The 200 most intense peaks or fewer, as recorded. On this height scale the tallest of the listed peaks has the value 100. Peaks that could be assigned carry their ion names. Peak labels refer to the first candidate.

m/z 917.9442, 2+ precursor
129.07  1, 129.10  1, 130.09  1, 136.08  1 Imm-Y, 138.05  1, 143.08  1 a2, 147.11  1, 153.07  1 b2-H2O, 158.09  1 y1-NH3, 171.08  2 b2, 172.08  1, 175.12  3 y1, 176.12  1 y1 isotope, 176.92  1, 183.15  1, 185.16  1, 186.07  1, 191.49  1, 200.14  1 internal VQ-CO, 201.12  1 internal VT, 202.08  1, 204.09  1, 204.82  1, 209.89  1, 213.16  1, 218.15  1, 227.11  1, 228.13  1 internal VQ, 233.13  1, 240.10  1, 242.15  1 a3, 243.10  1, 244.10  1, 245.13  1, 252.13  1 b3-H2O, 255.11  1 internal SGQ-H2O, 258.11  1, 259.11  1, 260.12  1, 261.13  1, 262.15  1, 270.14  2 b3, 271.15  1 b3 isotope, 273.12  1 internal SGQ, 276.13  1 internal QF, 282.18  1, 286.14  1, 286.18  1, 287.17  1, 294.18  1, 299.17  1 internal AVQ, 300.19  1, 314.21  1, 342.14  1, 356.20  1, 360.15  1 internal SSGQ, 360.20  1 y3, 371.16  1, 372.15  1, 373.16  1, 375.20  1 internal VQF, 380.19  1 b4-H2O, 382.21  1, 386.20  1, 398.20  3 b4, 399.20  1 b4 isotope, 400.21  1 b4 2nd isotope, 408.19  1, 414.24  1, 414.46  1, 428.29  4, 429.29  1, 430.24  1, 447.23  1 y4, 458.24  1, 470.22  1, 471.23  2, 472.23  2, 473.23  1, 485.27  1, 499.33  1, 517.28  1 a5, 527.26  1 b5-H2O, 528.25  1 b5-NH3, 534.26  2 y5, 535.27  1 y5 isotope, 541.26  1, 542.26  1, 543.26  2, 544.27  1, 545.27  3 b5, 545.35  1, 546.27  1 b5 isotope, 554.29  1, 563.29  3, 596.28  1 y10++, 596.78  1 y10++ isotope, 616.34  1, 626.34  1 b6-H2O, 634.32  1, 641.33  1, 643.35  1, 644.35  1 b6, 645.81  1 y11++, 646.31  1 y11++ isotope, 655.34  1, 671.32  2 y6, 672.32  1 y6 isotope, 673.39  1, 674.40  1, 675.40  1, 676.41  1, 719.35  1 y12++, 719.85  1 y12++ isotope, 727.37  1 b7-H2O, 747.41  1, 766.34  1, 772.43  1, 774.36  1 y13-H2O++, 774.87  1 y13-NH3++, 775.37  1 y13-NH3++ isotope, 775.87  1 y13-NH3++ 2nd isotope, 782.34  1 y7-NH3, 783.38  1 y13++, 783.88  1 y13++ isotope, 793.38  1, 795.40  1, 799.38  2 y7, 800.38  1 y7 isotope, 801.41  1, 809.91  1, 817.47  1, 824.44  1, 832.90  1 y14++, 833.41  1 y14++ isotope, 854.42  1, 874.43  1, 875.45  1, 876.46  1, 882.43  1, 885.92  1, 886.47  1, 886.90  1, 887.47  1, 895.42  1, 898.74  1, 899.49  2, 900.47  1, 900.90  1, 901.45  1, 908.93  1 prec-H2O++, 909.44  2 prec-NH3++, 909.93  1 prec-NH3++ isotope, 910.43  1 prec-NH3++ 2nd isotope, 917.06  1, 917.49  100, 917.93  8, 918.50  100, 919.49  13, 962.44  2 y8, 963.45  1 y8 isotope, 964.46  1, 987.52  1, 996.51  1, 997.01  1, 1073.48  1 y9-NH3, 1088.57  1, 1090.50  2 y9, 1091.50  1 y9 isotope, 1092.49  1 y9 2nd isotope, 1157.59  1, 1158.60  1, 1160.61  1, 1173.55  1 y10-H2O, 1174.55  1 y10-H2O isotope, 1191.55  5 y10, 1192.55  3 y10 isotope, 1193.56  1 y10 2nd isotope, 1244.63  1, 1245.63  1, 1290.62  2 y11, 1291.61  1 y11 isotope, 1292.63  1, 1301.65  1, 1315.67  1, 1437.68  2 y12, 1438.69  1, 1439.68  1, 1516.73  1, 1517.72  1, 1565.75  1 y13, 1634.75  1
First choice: [Acetyl]-GAVQFVTQYQHSSGQR (prob. 75%)
Neutral mass: 1833.874 Da

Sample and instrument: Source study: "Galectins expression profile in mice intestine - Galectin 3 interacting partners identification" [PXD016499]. Species: Mus musculus. The sample: strain: C57BL/6; material: jejunum enterocytes. Enzymatic digestion was performed using trypsin. Fragmentation: HCD.